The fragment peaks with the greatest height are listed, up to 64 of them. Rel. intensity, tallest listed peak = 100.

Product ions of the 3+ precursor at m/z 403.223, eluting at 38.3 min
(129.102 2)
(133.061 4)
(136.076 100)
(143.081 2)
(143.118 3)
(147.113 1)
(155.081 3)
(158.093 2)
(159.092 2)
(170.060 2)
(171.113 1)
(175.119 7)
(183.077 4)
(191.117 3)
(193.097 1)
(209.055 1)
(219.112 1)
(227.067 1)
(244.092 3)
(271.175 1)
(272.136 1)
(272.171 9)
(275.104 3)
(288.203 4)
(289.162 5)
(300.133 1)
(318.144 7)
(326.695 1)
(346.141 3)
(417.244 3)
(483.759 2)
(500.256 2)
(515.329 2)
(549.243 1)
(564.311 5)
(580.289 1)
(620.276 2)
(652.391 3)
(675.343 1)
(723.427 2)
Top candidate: AAVDQAHINLR
Confidence in the match: probable
Next best: none found
Monoisotopic mass: 1206.6469 Da
Intensity explained: 13%
Bonds covered: 7 of 10
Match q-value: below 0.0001
From protein: Multidrug efflux system (acrA, Q1LGD5)
Neutral mass: 1206.647 Da
Stretches of unproven order: D4-Q5, I8-N9
Explained peaks: b2 143.08, y1-NH3 158.09, y1 175.12, y2-NH3 271.18, y2 288.20, y5^2+ 326.70, y8^2+ 483.76, y4 515.33, y5 652.39, y6 723.43

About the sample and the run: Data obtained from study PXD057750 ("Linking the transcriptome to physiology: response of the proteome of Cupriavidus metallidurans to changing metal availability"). The sample was prepared from Cupriavidus metallidurans CH34. Sample conditions: medium: Tris-buffered mineral salt medium with sodium gluconate. Peptides were produced with trypsin as the protease. Spectra from Orbitrap Exploris 480, fragmentation method HCD.